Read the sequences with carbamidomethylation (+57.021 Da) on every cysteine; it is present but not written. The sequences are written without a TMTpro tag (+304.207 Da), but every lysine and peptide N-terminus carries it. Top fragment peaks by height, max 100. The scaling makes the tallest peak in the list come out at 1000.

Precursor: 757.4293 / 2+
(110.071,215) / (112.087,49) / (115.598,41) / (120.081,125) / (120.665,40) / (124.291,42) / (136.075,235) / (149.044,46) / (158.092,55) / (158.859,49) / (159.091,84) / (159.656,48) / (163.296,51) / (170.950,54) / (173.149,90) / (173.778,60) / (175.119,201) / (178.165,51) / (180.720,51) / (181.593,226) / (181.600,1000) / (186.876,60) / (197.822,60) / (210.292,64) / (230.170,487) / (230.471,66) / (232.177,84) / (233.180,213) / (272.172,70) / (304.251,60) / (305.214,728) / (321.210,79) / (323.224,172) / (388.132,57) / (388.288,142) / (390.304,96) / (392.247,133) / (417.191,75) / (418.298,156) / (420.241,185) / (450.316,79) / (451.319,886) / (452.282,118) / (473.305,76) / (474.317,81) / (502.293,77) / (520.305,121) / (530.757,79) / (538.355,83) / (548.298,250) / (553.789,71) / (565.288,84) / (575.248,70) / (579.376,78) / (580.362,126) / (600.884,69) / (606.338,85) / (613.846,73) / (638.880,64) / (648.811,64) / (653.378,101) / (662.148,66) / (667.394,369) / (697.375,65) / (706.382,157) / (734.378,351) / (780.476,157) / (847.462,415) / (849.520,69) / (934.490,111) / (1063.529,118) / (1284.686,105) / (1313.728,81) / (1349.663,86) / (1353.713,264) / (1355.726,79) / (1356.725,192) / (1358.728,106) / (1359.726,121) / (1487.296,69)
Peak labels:
159.091: Imm-W
305.214: tag ion
392.247: a(1)
420.241: b(1)
451.319: y(1)
520.305: a(2)
548.298: b(2)
580.362: y(2)
667.394: y(3)
706.382: a(3)
734.378: b(3)
780.476: y(4)
847.462: b(4)
934.490: b(5)
1063.529: b(6)
Peptide candidates:
* S[+27.9949]QWLSEK | 0.65
* other | 0.35

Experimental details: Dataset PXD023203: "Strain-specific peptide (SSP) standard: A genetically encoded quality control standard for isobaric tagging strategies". The sample originates from Mus musculus. Conditions of this sample: material: liver; mixed channels: liver from 8 mouse strains (129S1/SvImJ, A/J, C57BL/6J, CAST/EiJ, NOD/ShiLtJ, NZO/HlLtJ, PWK/PhJ, WSB/EiJ). Proteins were subjected to digestion with trypsin. Setup: Orbitrap Eclipse, HCD.